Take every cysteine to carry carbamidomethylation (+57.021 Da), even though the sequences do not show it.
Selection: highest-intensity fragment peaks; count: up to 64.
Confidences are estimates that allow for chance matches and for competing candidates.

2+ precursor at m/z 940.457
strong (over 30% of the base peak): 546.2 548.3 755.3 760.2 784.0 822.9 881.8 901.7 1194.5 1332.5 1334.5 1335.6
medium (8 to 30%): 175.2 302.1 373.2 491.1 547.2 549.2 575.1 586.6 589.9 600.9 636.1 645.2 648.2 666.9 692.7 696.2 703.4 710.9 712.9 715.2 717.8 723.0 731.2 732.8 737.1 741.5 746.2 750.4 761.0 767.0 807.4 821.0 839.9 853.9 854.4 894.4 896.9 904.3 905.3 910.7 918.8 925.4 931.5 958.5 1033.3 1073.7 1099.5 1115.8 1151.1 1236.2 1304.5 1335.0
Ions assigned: 175.2 is y1 +R, 548.3 is y4 +PLY, 904.3 is y8, 1334.5 is y12, 839.9 is y15²⁺ +STR, 896.9 is y17²⁺ +GG, 546.2 is b6, 1332.5 is b14, 666.9 is b14²⁺, 1304.5 is a14, 1033.3 is b11 or y9, 931.5 is p-H2O²⁺
Peptide: SGGSTRPGFEGGQNPLYR
Confidence: 99%
Modifications: none; Chemical formula: C80H122N26O27; Calculated monoisotopic mass: 1878.8973 Da; Share of listed intensity explained: 22%; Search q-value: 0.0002; From protein: Large ribosomal subunit protein uL15 (rplO, Q110C4); Organism: Trichodesmium erythraeum; Stretches of unproven order: S4-R6, P7-E10, G11-N14, P15-Y17

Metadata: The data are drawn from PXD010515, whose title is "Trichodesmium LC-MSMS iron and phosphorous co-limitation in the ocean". Species of origin: Trichodesmium erythraeum IMS101. The proteins underwent trypsin digestion. Mass spectrometer: Orbitrap Fusion. Fragment masses are of low resolution, good to about 0.5 m/z.